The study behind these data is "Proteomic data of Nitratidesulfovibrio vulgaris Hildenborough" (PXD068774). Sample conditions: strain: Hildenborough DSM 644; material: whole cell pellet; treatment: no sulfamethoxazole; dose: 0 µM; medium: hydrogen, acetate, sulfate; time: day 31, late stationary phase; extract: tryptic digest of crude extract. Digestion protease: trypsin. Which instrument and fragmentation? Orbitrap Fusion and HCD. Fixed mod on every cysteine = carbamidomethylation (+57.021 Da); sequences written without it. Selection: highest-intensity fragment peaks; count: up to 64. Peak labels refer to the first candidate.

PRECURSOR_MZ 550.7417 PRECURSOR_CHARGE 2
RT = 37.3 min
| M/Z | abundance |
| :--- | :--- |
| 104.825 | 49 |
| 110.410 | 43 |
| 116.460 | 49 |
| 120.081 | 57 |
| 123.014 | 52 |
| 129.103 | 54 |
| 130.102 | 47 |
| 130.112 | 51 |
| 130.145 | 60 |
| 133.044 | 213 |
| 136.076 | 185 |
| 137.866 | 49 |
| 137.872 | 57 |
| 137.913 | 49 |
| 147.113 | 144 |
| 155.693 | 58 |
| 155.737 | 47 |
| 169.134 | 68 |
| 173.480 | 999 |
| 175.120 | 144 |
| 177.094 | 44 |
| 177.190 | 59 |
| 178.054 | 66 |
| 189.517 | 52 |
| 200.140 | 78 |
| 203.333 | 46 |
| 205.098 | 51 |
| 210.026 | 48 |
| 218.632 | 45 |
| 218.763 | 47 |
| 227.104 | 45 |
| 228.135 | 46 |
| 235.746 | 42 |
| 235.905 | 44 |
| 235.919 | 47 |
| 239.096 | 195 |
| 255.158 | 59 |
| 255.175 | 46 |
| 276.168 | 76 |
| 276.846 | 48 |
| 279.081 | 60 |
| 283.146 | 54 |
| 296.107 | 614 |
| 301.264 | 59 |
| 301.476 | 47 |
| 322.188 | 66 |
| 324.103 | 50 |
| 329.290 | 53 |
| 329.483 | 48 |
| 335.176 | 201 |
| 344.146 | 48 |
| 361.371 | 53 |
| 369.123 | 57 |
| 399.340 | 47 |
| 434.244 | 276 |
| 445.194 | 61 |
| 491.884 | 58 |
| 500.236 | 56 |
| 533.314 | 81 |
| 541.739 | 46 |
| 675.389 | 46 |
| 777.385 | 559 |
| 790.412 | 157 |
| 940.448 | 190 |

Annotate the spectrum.
147.113 y1 +K; 335.176 y3 +GM; 434.244 y4 +V; 533.314 y5 +V; 777.385 y7 +DE; 940.448 y8 +Y; 324.103 b2 +CY; 129.103 y1-18; 133.044 a1; 296.107 a2; 541.739 p-18^2+; 344.146 internal DEV; 136.076 imm. Y

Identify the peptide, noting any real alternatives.
CYDEVVGMK (0.99)